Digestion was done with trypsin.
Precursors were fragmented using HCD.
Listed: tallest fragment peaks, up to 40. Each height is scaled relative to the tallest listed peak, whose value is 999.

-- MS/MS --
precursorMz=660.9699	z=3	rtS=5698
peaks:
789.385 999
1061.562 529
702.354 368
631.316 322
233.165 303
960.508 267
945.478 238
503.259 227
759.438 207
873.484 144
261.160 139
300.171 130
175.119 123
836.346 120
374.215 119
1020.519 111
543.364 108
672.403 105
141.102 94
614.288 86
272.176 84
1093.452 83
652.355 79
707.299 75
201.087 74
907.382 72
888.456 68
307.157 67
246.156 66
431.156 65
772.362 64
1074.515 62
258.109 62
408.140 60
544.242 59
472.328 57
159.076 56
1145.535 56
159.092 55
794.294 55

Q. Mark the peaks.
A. 175.119: y1+ +R; 246.156: y2+ +A; 374.215: y3+ +Q; 503.259: y4+ +E; 631.316: y5+ +Q; 702.354: y6+ +A; 789.385: y7+ +S; 888.456: y8+ +V; 945.478: y9+ +G; 1074.515: y10+ +E; 300.171: b2+ +IW; 544.242: b4+ +ED; 707.299: b5+ +Y; 836.346: b6+ +E; 907.382: b7+ +A; 1093.452: b9+ +EG; 614.288: y5-NH3+; 307.157: y5-H2O++; 772.362: y7-NH3+; 272.176: a2+; 159.076: SA internal; 201.087: EA internal; 258.109: QE internal; 408.140: EDY internal; 431.156: WED internal; 159.092: immonium W

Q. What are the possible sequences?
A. IWEDYEAEGVSAQEQAR [near certain, 99%]

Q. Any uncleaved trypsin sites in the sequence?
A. No, none.

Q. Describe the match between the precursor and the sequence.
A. Referenced to the computed m/z of 660.9693, the error is +0.9 ppm.

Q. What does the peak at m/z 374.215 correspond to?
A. You are looking at y3+ at m/z 374.215, which corresponds to the last 3 residues (QAR), charge 1+.

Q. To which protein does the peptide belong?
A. 2-oxoisovalerate dehydrogenase subunit alpha (Bd0972, Q6MP90, Bdellovibrio bacteriovorus), residues 334 to 350.